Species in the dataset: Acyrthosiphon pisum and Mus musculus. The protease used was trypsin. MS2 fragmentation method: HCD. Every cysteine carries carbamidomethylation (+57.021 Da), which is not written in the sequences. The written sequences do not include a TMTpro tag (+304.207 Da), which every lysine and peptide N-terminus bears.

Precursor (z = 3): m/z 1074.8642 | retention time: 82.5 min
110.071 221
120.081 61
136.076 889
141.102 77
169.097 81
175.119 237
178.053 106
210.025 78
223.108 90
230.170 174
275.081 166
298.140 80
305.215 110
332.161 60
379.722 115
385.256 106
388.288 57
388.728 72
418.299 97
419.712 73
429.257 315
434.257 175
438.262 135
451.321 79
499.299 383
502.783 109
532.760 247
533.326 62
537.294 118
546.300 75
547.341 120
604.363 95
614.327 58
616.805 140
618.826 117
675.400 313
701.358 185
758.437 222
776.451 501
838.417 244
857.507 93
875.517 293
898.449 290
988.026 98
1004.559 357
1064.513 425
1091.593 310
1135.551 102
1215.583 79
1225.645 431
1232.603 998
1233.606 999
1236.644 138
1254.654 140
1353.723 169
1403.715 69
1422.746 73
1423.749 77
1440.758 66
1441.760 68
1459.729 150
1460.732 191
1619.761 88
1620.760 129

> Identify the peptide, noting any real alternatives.
ELGATVESYVSYCGGLPAPEHSDNPLR
Confidence: near certain

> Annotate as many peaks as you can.
  110.071 immonium H
  136.076 immonium Y
  141.102 int PA-CO
  169.097 int PA
  175.119 y1
  275.081 int CGG
  298.140 int APE
  305.215 whole tag
  385.256 y3
  419.712 y7^2+
  434.257 b1
  499.299 y4
  532.760 y9^2+
  547.341 b2
  604.363 b3
  614.327 y5
  616.805 y11^2+
  675.400 b4
  701.358 y6
  758.437 b5-H2O
  776.451 b5
  838.417 y7
  857.507 b6-H2O
  875.517 b6
  1004.559 b7
  1064.513 y9
  1091.593 b8
  1135.551 y10
  1215.583 y11-NH3
  1232.603 y11
  1233.606 y11 M+1
  1236.644 b9-H2O
  1254.654 b9
  1353.723 b10
  1422.746 b11-H2O
  1423.749 b11-H2O M+1
  1440.758 b11
  1441.760 b11 M+1
  1459.729 y14
  1460.732 y14 M+1
  1619.761 y15
  1620.760 y15 M+1

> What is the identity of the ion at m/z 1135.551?
The ion y10 gives the peak at m/z 1135.551; it corresponds to the last 10 residues (APEHSDNPLR), charge 1+.

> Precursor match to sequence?
The error is +2.6 ppm, given a calculated m/z of 1074.8614.

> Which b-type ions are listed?
b1, b2, b3, b4, b5, b6, b7, b8, b9, b10 and b11.

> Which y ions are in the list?
y1, y3, y4, y5, y6, y7, y9, y10, y11, y14 and y15.